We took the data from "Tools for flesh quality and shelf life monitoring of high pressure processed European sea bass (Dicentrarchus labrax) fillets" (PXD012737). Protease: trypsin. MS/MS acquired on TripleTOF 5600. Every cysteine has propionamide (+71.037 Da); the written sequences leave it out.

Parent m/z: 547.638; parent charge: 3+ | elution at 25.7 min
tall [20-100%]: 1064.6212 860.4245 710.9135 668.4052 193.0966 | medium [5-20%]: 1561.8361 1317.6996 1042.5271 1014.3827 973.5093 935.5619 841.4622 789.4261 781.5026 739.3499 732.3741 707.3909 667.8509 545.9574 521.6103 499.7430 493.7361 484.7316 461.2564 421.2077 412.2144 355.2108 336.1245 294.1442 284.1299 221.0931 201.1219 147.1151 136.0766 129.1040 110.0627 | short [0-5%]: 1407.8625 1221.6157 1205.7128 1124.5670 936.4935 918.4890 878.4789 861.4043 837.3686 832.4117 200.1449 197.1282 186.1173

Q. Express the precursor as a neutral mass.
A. 1639.892 Da, calculated as (m/z − 1.00728) × 3.

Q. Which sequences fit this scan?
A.
#1 GYDLKPDAISILHAK - very high, 99%

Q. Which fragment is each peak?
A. 668.4052 y6; 860.4245 b8; 710.9135 y13++; 1064.6212 y10; 193.0966 a2; 129.1040 y1-H2O; 355.2108 y3; 336.1245 b3; 1042.5271 b10-H2O; 136.0766 imm. Y; 201.1219 y2-NH3; 221.0931 b2; 781.5026 y7; 147.1151 y1; 973.5093 b9

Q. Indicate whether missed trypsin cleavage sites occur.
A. No missed sites.